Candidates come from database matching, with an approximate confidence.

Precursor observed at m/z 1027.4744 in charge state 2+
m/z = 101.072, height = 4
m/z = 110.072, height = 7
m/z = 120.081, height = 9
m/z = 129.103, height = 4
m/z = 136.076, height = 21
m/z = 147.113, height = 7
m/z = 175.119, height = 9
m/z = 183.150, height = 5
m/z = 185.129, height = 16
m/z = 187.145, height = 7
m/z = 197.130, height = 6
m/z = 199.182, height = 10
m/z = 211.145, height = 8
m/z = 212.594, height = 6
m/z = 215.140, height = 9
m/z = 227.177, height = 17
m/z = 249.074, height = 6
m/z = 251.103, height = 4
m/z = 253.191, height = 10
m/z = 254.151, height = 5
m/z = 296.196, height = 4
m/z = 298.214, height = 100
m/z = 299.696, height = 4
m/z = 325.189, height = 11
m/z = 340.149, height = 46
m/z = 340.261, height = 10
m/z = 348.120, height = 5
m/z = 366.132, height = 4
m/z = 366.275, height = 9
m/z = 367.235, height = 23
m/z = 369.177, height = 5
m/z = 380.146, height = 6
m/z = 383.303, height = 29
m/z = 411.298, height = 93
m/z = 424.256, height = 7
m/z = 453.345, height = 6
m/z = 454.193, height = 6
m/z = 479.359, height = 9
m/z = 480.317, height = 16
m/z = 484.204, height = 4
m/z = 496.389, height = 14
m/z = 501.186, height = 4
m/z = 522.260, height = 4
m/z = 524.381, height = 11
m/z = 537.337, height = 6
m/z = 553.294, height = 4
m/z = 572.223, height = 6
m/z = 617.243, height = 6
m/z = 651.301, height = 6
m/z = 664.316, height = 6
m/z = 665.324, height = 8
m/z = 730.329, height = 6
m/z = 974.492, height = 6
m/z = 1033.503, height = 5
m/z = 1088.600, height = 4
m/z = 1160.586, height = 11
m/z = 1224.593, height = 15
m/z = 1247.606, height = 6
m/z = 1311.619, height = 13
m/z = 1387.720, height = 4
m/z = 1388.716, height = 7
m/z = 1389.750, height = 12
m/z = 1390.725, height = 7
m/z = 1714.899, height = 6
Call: LTYDSYSPDTFLEM[Oxidation]DLK
Assignment confidence: 0.90
Mods: oxidation on M14
Calculated monoisotopic mass: 2052.9238 Da
Precursor error: +5.1 ppm
Intensity explained: 15%
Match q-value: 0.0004
Organism: Homo sapiens
Neutral mass: 2052.934 Da
Peak assignments:
120.081 immonium F
129.103 y1-H2O
136.076 immonium Y
147.113 y1
187.145 a2
197.130 b2-H2O
215.140 b2
522.260 y4
651.301 y5
1160.586 y10-CH4SO
1224.593 y10
1311.619 y11

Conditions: Sample from Homo sapiens. Proteolytic enzyme: trypsin. Precursors were fragmented using HCD; instrument: Q Exactive HF.